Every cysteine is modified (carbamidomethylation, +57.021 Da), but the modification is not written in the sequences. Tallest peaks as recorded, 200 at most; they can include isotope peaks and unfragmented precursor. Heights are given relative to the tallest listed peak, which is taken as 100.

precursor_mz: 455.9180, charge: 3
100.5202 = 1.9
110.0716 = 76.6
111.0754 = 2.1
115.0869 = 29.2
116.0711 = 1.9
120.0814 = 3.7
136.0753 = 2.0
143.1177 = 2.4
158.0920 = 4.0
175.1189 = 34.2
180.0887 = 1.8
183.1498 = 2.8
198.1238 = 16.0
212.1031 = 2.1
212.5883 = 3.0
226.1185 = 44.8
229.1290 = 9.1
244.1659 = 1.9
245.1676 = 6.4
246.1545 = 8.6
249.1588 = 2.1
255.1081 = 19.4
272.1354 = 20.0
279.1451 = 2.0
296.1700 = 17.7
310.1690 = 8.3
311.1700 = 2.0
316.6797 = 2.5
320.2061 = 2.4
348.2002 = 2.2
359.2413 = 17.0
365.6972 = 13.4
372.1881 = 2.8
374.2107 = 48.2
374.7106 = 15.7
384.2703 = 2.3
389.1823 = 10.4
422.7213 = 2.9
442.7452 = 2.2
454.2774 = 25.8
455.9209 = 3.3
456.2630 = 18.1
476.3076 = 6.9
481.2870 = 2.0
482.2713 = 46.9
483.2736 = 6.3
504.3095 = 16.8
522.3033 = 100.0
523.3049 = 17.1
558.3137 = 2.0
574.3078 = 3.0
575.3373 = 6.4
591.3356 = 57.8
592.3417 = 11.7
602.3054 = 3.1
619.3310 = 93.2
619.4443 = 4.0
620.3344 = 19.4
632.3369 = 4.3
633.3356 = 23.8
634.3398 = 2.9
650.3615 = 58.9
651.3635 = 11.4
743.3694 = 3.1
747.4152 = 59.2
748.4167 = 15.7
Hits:
* HRDPLSPAVFAR | 60%
* HRDPLPSAVFAR | 30%
The peaks leave doubt about the order of one residue pair.
Annotation under the best match: 110.07 imm H, 111.08 imm H M+1, 120.08 imm F, 158.09 y1-17, 175.12 y1, 229.13 y2-17, 246.15 y2, 310.17 b5(2+), 365.70 y7-17(2+), 374.21 y7(2+), 374.71 y7(2+) M+1, 455.92 parent(3+), 482.27 int RDPL, 483.27 int RDPL M+1, 591.34 a5, 592.34 a5 M+1, 602.31 b5-17, 619.33 b5, 620.33 b5 M+1, 747.42 y7, 748.42 y7 M+1

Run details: Species of origin: Microbacterium sp. The protein sample was treated with trypsin for digestion. The data come from Q Exactive HF.